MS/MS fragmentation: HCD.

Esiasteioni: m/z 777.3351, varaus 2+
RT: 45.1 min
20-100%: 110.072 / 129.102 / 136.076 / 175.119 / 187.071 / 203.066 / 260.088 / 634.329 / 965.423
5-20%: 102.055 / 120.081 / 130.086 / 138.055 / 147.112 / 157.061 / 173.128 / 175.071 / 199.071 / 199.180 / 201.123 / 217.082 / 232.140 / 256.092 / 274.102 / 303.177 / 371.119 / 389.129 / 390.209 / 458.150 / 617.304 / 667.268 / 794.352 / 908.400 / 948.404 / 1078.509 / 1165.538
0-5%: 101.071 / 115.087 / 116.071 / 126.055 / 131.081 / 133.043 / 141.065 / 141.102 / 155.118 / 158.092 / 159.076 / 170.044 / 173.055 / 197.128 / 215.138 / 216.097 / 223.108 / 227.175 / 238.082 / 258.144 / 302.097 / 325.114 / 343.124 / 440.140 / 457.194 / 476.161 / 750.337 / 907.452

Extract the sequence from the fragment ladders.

With a charge of 2+, the precursor at m/z 777.3351 amounts to 1552.656 Da as a neutral molecule.

y ions in order from the C-terminus, measured from water plus a proton (19.018):
y1 175.119: +156.101 = R
y2 303.177: +128.058 = Q
y3 390.209: +87.032 = S
y5 634.329: +244.120 = a gap (could be F + P, or L/I + M, in either order)
y6 794.352: +160.023 = C(+57.02)
y7 908.400: +114.048 = N
y8 965.423: +57.023 = G
y9 1078.509: +113.086 = L/I
y10 1165.538: +87.029 = S
What remains between the final y ion and the whole peptide (MH+)? 388.12 = residues left unassigned

Reading the b ions from the N-terminus, with a proton (1.007) as the start:
b2 203.066: +202.059 = a gap (could be A + M, or D + S, in either order)
b3 260.088: +57.022 = G
b4 389.129: +129.041 = E
b5 476.161: +87.032 = S

That gives <202.059>GESLGNC(cam)<244.120>SQR; these steps do not settle the rest. L stands for leucine or isoleucine, which have the same mass.

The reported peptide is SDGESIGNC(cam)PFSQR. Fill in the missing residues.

SD accounts for the 202.059 gap (calc. 202.059).
PF accounts for the 244.120 gap (calc. 244.121).
Calculated mass 1552.658 Da; observed 1552.656 Da.

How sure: 99%
Peak assignments:
Q immonium: 101.071
E immonium: 102.055
F immonium: 120.081
C(cam) immonium: 133.043
y1-NH3: 158.092
GE-CO internal: 159.076
DG internal: 173.055
SI-CO internal: 173.128
a2: 175.071
y1: 175.119
GE internal: 187.071
ES-H2O internal: 199.071
SI internal: 201.123
b2: 203.066
SQ internal: 216.097
ES internal: 217.082
GES-H2O internal: 256.092
SIG internal: 258.144
b3: 260.088
GES internal: 274.102
DGE internal: 302.097
y2: 303.177
b4-H2O: 371.119
b4: 389.129
y3: 390.209
b5-H2O: 458.150
b5: 476.161
y5-NH3: 617.304
y5: 634.329
y6: 794.352
y7: 908.400
y8-NH3: 948.404
y8: 965.423
y9: 1078.509
y10: 1165.538